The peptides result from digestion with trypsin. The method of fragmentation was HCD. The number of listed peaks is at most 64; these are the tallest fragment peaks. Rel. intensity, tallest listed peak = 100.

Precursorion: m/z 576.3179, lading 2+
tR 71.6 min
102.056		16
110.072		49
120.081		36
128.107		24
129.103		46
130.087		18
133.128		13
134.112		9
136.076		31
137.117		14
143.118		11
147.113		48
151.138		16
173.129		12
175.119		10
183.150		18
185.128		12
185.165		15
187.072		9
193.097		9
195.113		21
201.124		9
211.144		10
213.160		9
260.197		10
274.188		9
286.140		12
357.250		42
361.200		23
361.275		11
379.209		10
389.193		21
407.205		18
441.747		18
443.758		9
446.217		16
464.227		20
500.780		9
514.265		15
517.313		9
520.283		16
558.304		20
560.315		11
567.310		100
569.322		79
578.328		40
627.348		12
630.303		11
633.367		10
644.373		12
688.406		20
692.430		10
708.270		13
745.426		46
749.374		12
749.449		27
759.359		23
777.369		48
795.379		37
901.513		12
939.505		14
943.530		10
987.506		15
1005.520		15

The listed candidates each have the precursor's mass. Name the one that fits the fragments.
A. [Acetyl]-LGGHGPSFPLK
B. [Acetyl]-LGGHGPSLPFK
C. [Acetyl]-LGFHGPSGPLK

Candidate A, [Acetyl]-LGGHGPSFPLK.

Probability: 99%
Interpreted peaks:
- 567.31: precursor-H2O 2+
- 110.07: immonium H
- 147.11: y1
- 777.37: b8-H2O
- 129.10: y1-H2O
- 745.43: y7
- 357.25: y3
- 795.38: b8
- 120.08: immonium F
- 128.11: a1
- 389.19: b4-H2O
- 195.11: b2-H2O
- 464.23: b5
- 688.41: y6
- 130.09: y1-NH3
- 183.15: internal PL-CO
- 407.21: b4
- 441.75: y8 2+
- 446.22: b5-H2O
- 987.51: b10-H2O
- 1005.52: b10
- 939.51: y9
- 185.13: a2
- 630.30: b7-H2O
- 211.14: internal PL
- 379.21: a4
- 260.20: y2